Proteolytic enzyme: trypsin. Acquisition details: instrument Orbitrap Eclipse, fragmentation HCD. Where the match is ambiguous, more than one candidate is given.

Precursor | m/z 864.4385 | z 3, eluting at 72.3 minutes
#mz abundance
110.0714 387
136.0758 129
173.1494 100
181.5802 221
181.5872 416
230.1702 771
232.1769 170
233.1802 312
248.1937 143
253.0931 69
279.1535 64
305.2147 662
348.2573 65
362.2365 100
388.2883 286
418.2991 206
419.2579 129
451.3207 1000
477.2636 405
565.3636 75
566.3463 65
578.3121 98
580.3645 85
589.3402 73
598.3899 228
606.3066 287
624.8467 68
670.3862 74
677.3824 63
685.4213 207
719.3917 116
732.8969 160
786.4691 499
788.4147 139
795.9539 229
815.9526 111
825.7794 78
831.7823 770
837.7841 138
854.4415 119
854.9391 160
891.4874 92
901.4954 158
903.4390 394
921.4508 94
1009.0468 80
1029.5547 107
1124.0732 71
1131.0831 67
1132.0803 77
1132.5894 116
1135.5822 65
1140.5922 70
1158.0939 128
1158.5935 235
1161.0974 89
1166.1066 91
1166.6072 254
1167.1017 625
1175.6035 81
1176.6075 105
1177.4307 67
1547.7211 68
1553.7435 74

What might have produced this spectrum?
{"(tmtpro)-GDEIS(ph)DK(tmtpro)EQDTSFK(tmtpro)": 0.99}

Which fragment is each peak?
y1+ (451.3207), y2+ (598.3899), y3+ (685.4213), y4+ (786.4691), y5+ (901.4954), y6+ (1029.5547), y7+ (1158.5935), y8++ (795.9539), b1+ (362.2365), b2+ (477.2636), b3+ (606.3066), b4+ (719.3917), y7-H2O+ (1140.5922), y12-H3PO4++ (1009.0468), b5-H3PO4+ (788.4147), b8-H3PO4++ (732.8969), b10-H3PO4++ (854.4415), a3+ (578.3121), precursor-H3PO4+++ (831.7823), DK(tmtpro)E internal (677.3824), intact tag (305.2147), b10-H3PO4++ iso1 (854.9391)

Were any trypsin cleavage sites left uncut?
No cut occurred after K7, so the count is 1.

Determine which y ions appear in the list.
y1, y2, y3, y4, y5, y6, y7 and y8.

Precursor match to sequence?
theoretical_mz=864.4401; error=-1.9 ppm.